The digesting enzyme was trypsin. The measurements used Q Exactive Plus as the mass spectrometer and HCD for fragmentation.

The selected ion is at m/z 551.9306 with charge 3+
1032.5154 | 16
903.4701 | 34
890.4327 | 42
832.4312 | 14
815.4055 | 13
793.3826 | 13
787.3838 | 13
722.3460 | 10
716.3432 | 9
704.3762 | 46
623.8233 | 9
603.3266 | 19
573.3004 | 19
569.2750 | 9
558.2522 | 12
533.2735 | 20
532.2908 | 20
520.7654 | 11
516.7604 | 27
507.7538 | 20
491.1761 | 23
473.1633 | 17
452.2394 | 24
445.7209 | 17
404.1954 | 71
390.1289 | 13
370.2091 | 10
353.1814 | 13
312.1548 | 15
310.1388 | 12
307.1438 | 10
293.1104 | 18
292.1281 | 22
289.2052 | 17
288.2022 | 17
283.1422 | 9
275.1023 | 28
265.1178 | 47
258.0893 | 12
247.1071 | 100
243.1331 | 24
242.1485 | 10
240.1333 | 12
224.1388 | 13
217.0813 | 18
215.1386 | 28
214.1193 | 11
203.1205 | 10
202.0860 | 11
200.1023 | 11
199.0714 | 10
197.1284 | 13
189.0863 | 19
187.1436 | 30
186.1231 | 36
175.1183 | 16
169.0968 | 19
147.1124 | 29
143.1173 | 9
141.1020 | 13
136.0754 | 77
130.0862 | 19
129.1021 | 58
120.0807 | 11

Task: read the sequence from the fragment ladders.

With m/z 551.9306 and charge 3+, the precursor has a neutral mass of 1652.770 Da.

y ions, from the C-terminus, starting at water plus a proton (19.018):
y1 147.1124: +128.0946 = K
y2 307.1438: +160.0314 = C(+57.02)
y3 404.1954: +97.0516 = P
y4 532.2908: +128.0954 = K
y5 603.3266: +71.0358 = A
y6 704.3762: +101.0496 = T
y7 832.4312: +128.0550 = Q
y8 903.4701: +71.0389 = A
y9 1032.5154: +129.0453 = E
Intact peptide (MH+) less the final y ion: 621.26 = a stretch of undetermined residues

These steps get as far as [621.26]EAQTAKPC(cam)K, leaving the gaps open.

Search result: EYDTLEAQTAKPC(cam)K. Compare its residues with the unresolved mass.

- EYDTL: calculated 621.265, observed 621.26
Calculated mass 1652.772 Da; observed 1652.770 Da.

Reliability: 0.99
Annotation: 147.11: y1 +K | 307.14: y2 +C(cam) | 404.20: y3 +P | 532.29: y4 +K | 603.33: y5 +A | 704.38: y6 +T | 832.43: y7 +Q | 903.47: y8 +A | 452.24: y8++ | 1032.52: y9 +E | 516.76: y9++ | 573.30: y10++ +L | 623.82: y11++ +T | 293.11: b2 +EY | 129.10: y1-H2O | 130.09: y1-NH3 | 815.41: y7-NH3 | 507.75: y9-H2O++ | 275.10: b2-H2O | 390.13: b3-H2O | 491.18: b4-H2O | 265.12: a2 | 187.14: int(TL-CO) | 189.09: int(DT-CO) | 197.13: int(TL-H2O) | 199.07: int(DT-H2O) | 200.10: int(AQ) | 215.14: int(TL) | 217.08: int(DT) | 243.13: int(LE) | 258.09: int(PC(cam)) | 136.08: imm(Y)